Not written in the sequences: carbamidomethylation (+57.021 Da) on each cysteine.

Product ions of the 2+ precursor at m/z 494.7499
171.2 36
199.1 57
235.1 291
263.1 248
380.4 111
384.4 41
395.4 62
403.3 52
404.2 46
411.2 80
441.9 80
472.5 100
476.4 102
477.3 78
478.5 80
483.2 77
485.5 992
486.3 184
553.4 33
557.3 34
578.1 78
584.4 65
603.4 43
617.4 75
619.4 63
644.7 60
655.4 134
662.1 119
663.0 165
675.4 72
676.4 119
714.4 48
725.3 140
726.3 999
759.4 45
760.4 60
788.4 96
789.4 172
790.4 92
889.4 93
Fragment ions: y6 at 726.3, prec-H2O++ at 485.5, a2 at 235.1, b2 at 263.1, y5 at 655.4, y7 at 889.4, y3 at 411.2, b5 at 578.1
Likeliest peptide: VYAEDPYK(+4.03)
Match confidence: 99%
Close rivals: none found
Mods: a SILAC label on K8 | Monoisotopic mass: 987.4851 Da | Bonds covered: 4 of 7 | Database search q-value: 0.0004 | Species: Homo sapiens | Neutral mass: 987.485 Da | Order not shown by the fragments: E4-D5, P6-K8

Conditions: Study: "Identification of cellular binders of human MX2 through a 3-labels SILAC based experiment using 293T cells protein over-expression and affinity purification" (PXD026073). The origin of the sample is Homo sapiens. Digestion of the proteins employed trypsin. Source instrument: LTQ Orbitrap Velos. Fragments were measured at unit resolution, so match them within 0.5 m/z.